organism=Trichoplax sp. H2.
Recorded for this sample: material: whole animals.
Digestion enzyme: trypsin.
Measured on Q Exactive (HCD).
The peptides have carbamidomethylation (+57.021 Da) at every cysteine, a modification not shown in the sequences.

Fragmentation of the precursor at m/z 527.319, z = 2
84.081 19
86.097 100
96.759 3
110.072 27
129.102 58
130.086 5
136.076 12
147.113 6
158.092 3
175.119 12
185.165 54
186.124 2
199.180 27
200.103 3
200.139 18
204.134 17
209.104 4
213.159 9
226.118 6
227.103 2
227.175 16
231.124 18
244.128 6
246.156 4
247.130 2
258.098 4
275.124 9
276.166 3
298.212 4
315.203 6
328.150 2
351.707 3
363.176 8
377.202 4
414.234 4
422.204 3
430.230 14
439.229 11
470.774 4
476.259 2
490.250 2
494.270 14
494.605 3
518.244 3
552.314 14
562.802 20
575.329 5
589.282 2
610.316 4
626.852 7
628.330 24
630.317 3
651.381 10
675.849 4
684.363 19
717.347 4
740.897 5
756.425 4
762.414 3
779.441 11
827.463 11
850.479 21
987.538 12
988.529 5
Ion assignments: [(147.113, "y1"), (204.134, "y2"), (430.230, "y4"), (628.330, "y6"), (756.425, "y7"), (827.463, "y8"), (414.234, "y8(2+)"), (470.774, "y9(2+)"), (227.175, "b2"), (298.212, "b3"), (129.102, "y1-H2O"), (130.086, "y1-NH3"), (186.124, "y2-H2O"), (610.316, "y6-H2O"), (199.180, "a2"), (328.150, "internal-TPE"), (84.081, "imm K-NH3"), (86.097, "imm L/I")]
Possible identities:
1. LLAKPTPEGK [99%]
Modified residues: none
Elemental formula: C48H84N12O14
Calculated mass: 1052.6230 Da
Backbone bonds with an ion: 7 of 9
Protein match: NADPH--cytochrome P450 reductase (TRIADDRAFT_63169, B3RJK4)
Location: 396-405
Measured neutral mass: 1052.623 Da
Order not shown by the fragments: P5-T6, P7-E8
Probably mixed in: VIDKHHAQVIYTR/3 at m/z 527.30, with y1 175.119, b2 213.159, y2 276.166, y3 439.229, y4 552.314, y5 651.381, y6 779.441, y7 850.479, y8 987.538